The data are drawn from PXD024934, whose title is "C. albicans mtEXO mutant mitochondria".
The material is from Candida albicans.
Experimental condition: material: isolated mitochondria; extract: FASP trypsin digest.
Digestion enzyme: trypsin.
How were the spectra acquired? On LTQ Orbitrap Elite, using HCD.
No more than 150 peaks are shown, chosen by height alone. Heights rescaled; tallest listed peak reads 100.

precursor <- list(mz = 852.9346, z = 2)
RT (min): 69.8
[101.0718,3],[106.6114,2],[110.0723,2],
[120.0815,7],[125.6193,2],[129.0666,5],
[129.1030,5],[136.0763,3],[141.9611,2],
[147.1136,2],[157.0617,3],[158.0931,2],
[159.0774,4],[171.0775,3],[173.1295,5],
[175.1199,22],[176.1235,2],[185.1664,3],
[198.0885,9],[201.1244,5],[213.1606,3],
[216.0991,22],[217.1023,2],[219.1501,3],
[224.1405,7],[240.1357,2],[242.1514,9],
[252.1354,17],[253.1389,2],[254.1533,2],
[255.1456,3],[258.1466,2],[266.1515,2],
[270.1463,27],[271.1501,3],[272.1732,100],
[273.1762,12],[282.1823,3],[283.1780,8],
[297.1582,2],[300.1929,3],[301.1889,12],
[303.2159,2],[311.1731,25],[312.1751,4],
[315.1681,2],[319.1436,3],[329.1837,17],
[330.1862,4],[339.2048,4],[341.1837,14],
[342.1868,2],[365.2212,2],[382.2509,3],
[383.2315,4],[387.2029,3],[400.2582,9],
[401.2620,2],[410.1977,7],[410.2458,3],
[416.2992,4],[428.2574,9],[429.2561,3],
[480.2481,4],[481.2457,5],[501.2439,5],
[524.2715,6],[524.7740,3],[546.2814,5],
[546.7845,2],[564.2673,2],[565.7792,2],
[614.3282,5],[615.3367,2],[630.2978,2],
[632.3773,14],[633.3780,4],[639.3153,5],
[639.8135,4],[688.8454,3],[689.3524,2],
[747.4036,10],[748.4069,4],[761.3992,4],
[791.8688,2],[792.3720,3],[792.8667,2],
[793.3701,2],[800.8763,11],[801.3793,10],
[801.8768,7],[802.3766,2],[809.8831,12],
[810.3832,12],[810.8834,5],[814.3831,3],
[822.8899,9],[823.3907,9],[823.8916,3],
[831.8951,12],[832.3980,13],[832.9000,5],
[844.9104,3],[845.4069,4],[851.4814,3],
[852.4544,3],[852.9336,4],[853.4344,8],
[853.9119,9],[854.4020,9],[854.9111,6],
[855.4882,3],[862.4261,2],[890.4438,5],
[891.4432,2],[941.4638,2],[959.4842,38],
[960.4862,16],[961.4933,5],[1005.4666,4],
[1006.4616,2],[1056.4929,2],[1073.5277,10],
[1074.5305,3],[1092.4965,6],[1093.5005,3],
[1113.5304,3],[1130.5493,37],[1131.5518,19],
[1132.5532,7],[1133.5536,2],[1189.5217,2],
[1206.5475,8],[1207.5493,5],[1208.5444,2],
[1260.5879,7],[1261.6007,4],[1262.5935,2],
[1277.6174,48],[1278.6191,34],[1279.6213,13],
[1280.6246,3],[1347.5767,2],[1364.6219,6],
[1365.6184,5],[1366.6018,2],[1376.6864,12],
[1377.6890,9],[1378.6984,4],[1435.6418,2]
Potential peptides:
1. GASLVFGNPDDSELKR: 0.99
Modifications: none
Monoisotopic mass: 1703.8479 Da
Share of listed intensity explained: 51%
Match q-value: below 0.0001
Source protein: Aldehyde dehydrogenase domain-containing protein (CAALFM_C103440CA, Q5AI07)
Residues: 344-359
Organism: Candida albicans
Neutral mass: 1703.855 Da
Order not shown by the fragments: G1-A2, S12-E13
Peak identities: 101.0718 -> a2 | 120.0815 -> imm F | 129.0666 -> b2 | 158.0931 -> y1-NH3 | 159.0774 -> int. AS | 173.1295 -> int. SL-CO | 175.1199 -> y1 | 176.1235 -> y1 isotope | 185.1664 -> int. LV-CO | 198.0885 -> b3-H2O | 201.1244 -> int. SL | 213.1606 -> int. LV | 216.0991 -> b3 | 217.1023 -> b3 isotope | 282.1823 -> int. SLV-H2O | 300.1929 -> int. SLV | 301.1889 -> a4 | 303.2159 -> y2 | 311.1731 -> b4-H2O | 312.1751 -> b4-H2O isotope | 319.1436 -> int. FGN | 329.1837 -> b4 | 330.1862 -> b4 isotope | 400.2582 -> a5 | 401.2620 -> a5 isotope | 410.2458 -> b5-H2O | 416.2992 -> y3 | 428.2574 -> b5 | 480.2481 -> y8²⁺ | 565.7792 -> y10²⁺ | 614.3282 -> b7-H2O | 615.3367 -> b7-H2O isotope | 632.3773 -> y5 | 633.3780 -> y5 isotope | 639.3153 -> y11²⁺ | 639.8135 -> y11²⁺ isotope | 688.8454 -> y12²⁺ | 689.3524 -> y12²⁺ isotope | 747.4036 -> y6 | 748.4069 -> y6 isotope | 845.4069 -> y7-NH3 | 852.9336 -> parent²⁺ | 853.4344 -> parent²⁺ isotope | 862.4261 -> y7 | 959.4842 -> y8 | 960.4862 -> y8 isotope | 961.4933 -> y8 2nd isotope | 1056.4929 -> y9-NH3 | 1073.5277 -> y9 | 1074.5305 -> y9 isotope | 1113.5304 -> y10-NH3 | 1130.5493 -> y10 | 1131.5518 -> y10 isotope | 1132.5532 -> y10 2nd isotope | 1133.5536 -> y10 3rd isotope | 1260.5879 -> y11-NH3 | 1261.6007 -> y11-NH3 isotope | 1262.5935 -> y11-NH3 2nd isotope | 1277.6174 -> y11 | 1278.6191 -> y11 isotope | 1279.6213 -> y11 2nd isotope | 1280.6246 -> y11 3rd isotope | 1376.6864 -> y12 | 1377.6890 -> y12 isotope | 1378.6984 -> y12 2nd isotope